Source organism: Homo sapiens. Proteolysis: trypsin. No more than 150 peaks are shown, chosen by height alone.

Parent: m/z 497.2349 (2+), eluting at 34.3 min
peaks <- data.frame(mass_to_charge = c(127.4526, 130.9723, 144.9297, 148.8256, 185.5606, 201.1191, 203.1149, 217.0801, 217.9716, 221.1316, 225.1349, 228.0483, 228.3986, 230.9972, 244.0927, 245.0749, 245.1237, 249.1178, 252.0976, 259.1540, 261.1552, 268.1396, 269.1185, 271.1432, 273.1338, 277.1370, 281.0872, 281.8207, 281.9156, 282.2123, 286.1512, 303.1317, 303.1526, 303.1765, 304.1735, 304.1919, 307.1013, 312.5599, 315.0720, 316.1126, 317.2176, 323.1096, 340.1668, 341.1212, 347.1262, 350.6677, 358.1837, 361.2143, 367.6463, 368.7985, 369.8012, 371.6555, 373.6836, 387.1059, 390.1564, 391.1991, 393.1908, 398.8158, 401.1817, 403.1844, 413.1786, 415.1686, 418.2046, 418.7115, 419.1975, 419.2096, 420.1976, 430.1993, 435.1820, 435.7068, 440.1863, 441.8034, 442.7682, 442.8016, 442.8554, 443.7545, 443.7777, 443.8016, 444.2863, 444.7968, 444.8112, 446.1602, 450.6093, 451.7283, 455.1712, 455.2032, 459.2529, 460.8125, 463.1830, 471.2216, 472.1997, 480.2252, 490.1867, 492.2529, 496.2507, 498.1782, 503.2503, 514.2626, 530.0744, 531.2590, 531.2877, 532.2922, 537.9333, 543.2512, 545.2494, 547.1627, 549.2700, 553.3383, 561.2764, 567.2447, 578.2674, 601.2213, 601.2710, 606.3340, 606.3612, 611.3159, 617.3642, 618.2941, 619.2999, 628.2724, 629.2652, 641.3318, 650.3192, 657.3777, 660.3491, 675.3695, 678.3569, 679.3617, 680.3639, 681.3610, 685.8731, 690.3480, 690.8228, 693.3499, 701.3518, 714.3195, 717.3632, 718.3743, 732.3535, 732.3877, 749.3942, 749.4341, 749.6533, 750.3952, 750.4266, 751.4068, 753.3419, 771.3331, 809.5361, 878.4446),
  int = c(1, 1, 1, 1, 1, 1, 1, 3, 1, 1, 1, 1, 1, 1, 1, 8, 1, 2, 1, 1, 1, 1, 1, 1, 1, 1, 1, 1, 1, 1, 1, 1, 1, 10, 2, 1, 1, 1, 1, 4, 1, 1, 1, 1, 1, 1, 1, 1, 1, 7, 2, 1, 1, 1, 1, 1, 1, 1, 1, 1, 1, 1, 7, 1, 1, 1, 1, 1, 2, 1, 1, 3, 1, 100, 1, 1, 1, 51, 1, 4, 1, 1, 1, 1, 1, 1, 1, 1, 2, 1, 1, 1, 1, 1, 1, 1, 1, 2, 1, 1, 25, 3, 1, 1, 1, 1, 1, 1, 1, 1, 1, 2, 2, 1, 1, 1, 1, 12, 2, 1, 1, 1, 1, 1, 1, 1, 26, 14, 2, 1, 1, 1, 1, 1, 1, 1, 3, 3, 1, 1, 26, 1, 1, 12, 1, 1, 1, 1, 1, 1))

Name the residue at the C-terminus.
Residue: arginine (R).

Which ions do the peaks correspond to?
303.1765	y2
418.2046	y3
531.2877	y4
678.3569	y5
749.3942	y6
878.4446	y7
245.0749	b2
316.1126	b3
463.1830	b4
286.1512	y2-NH3
401.1817	y3-NH3
514.2626	y4-NH3
660.3491	y5-H2O
228.0483	b2-NH3
446.1602	b4-NH3
217.0801	a2
244.0927	internal DQ
419.2096	y3 isotope
532.2922	y4 isotope
679.3617	y5 isotope
680.3639	y5 2nd isotope
681.3610	y5 3rd isotope
750.3952	y6 isotope

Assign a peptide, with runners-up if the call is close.
#1 N(deam)EAFLDQR - firm, 99%

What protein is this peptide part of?
Gastric inhibitory polypeptide receptor (GIPR, P48546), residues 124 to 131.

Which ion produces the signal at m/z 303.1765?
m/z 303.1765 is assigned as y2, that is, the last 2 residues (QR), charge 1+.

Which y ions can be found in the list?
y2, y3, y4, y5, y6 and y7.